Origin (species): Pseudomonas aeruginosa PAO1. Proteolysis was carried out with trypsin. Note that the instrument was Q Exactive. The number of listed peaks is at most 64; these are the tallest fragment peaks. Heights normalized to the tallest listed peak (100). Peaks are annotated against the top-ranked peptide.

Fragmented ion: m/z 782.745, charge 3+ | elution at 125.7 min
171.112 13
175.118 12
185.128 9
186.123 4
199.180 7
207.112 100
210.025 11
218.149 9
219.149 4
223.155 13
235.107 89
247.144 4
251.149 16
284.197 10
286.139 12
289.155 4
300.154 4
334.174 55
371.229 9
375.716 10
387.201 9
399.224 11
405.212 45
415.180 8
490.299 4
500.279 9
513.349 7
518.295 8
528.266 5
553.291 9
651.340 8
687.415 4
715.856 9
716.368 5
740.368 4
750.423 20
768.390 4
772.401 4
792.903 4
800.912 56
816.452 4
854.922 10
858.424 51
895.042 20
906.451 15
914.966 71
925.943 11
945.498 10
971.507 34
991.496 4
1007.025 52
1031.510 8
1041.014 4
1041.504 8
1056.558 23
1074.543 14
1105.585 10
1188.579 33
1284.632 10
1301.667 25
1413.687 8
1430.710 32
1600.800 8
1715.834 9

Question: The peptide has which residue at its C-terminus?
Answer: Lysine, i.e. K.

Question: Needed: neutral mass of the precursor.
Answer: From (m/z − 1.00728) × 3 we get 2345.213 Da.

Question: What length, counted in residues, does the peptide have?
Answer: Residue count: 21.

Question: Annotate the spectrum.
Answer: 171.112 = VA internal; 185.128 = AI internal; 207.112 = a_2; 218.149 = y_2; 219.149 = FV-CO internal; 235.107 = b_2; 247.144 = FV internal; 284.197 = VAI internal; 286.139 = LDG internal; 300.154 = GIE internal; 334.174 = b_3; 387.201 = b_4-H2O; 399.224 = ILDG internal; 405.212 = b_4; 415.180 = DGIE internal; 490.299 = a_5; 518.295 = b_5; 651.340 = y_11++; 687.415 = y_6; 715.856 = y_12++; 772.401 = y_13++; 800.912 = y_14++; 816.452 = y_7; 858.424 = y_15++; 906.451 = y_16-NH3++; 914.966 = y_16++; 945.498 = y_8; 971.507 = y_17++; 1007.025 = y_18++; 1056.558 = y_19++; 1074.543 = y_9; 1188.579 = y_10; 1284.632 = y_11-NH3; 1301.667 = y_11; 1413.687 = y_12-NH3; 1430.710 = y_12; 1600.800 = y_14; 1715.834 = y_15

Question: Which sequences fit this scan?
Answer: SFVAILDGIELNEEEERLAAK
Reliability: 99%
Runners-up: none in contention

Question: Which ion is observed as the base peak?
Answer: The m/z 207.112 peak is a_2, meaning the first 2 residues (SF), charge 1+, minus CO.

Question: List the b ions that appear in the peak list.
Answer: b2, b3, b4 and b5.

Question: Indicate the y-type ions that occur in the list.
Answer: y2, y6, y7, y8, y9, y10, y11, y12, y13, y14, y15, y16, y17, y18 and y19.